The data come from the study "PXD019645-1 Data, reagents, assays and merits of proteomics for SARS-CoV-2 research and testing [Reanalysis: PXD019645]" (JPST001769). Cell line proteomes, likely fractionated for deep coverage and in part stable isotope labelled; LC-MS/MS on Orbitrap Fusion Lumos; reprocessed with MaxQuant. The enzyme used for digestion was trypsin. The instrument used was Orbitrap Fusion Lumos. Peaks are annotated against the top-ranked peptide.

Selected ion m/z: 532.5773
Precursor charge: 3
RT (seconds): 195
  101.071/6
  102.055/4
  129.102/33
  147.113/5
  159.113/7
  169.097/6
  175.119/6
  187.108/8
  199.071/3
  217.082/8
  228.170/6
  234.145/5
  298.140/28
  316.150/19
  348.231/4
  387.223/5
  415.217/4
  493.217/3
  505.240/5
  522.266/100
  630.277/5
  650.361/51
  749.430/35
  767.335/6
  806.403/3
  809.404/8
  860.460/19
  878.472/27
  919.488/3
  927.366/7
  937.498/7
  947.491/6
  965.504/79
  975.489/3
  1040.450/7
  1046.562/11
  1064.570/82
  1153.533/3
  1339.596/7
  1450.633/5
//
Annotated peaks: 175.119 -> y1 +R | 493.217 -> y4 +C[+57.0215]TG | 630.277 -> y5 +H | 767.335 -> y6 +H | 927.366 -> y7 +C[+57.0215] | 1040.450 -> y8 +L | 1153.533 -> y9 +I | 1339.596 -> y11 +GE | 1450.633 -> y12-NH3 | 101.071 -> a2 | 102.055 -> imm(E)
ID: GAQGEILC[+57.0215]HHC[+57.0215]TGR
Certainty: 90%
Alternative assignments: n/a
Chemical formula: C63H102N24O21S2
Precursor error: +0.5 ppm
Intensity explained: 9%
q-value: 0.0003